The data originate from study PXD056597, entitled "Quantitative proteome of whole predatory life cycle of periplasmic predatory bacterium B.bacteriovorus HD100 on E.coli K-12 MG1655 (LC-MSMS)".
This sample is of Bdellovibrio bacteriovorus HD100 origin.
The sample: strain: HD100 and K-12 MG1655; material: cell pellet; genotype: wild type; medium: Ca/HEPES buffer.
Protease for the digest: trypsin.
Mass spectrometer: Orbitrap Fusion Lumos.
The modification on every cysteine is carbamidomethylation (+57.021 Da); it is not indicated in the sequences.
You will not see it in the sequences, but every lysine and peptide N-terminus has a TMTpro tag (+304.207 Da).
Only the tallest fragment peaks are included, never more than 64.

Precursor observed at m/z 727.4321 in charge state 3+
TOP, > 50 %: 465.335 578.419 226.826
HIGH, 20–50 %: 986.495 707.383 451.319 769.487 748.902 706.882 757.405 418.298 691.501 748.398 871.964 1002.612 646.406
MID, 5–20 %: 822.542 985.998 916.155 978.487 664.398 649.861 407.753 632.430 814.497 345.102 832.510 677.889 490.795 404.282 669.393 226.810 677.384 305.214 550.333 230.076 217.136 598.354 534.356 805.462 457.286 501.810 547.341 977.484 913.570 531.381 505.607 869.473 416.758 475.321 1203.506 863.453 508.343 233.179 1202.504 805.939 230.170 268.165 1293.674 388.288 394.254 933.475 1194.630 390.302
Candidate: IEVVSVAPVLAEAM[+15.9949]K
Certainty: confident
Close rivals: none
Mods: oxidation on M14 | Precursor error: -1.8 ppm | Observed mass: 2179.274 Da | Order not fixed by the main ion series: V4-S5, V6-A7, P8-L10, A11-E12
Ion assignments: 305.214 -> cleaved tag, 390.302 -> a1, 418.298 -> b1, 451.319 -> y1, 534.356 -> y2-64, 547.341 -> b2, 598.354 -> y2, 646.406 -> b3, 669.393 -> y3, 814.497 -> b5-18, 832.510 -> b5, 869.473 -> y5, 913.570 -> b6-18, 1002.612 -> b7